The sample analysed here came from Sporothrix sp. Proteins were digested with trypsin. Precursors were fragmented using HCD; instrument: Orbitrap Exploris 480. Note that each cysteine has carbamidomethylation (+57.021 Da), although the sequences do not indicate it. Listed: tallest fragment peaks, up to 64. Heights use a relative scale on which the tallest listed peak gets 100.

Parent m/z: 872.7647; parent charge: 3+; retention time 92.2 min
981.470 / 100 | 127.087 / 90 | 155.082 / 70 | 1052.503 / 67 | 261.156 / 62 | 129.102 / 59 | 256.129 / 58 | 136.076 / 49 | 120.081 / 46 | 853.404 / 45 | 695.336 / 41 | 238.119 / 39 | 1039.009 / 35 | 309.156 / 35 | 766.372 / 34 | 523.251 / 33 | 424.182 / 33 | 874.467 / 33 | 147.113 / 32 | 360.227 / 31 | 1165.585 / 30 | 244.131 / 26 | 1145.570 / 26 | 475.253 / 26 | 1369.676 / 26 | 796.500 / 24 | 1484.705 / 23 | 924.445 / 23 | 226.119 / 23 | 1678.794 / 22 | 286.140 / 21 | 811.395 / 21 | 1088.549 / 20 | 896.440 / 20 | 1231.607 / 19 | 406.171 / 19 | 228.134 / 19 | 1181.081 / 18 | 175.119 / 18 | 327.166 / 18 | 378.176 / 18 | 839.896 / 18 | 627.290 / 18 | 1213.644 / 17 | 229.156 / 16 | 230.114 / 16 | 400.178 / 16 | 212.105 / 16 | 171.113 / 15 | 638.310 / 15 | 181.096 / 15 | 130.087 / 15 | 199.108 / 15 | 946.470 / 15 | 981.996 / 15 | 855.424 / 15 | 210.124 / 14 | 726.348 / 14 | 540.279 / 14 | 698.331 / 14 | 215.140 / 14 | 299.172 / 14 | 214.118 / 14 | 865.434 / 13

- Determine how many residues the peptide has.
  Length: 27 residues.

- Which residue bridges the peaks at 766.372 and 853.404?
  Between the peaks lies a gap of 87.032, matching serine (S), for which the residue mass is 87.032.

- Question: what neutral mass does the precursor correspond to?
  The neutral mass is 2615.272 Da, from (m/z − 1.00728) × 3.

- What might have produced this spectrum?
  GPTANVDAVIGHDGFLAGASAGYDVNK - very high, 99%

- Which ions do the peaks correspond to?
  y1 (147.113); y2 (261.156); y3 (360.227); y4 (475.253); y5 (638.310); y6 (695.336); y7 (766.372); y8 (853.404); y9 (924.445); y10 (981.470); y11 (1052.503); y12 (1165.585); y14 (1369.676); y15 (1484.705); y16^2+ (811.395); y17 (1678.794); y17^2+ (839.896); y18^2+ (896.440); y21^2+ (1039.009); y22^2+ (1088.549); y23^2+ (1145.570); y24^2+ (1181.081); y25^2+ (1231.607); b2 (155.082); b3 (256.129); b4 (327.166); b6 (540.279); b8 (726.348); y1-H2O (129.102); y1-NH3 (130.087); y2-NH3 (244.131); b3-H2O (238.119); b4-H2O (309.156); b5-NH3 (424.182); b6-NH3 (523.251); a2 (127.087); a3 (228.134); a4 (299.172); internal-AV (171.113); internal-PT-H2O (181.096); internal-PT (199.108); internal-ASA-H2O (212.105); internal-NV (214.118); internal-ASA (230.114); internal-VDA (286.140); imm F (120.081); imm Y (136.076)

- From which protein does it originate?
  Mitochondrial porin (POR1, A0ABP0C614, Sporothrix eucalyptigena), residues 133 to 159; number of other genes with the same peptide: 1.

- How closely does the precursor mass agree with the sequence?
  theoretical_mz=872.7611; error=+4.1 ppm.

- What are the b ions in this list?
  b2, b3, b4, b6 and b8.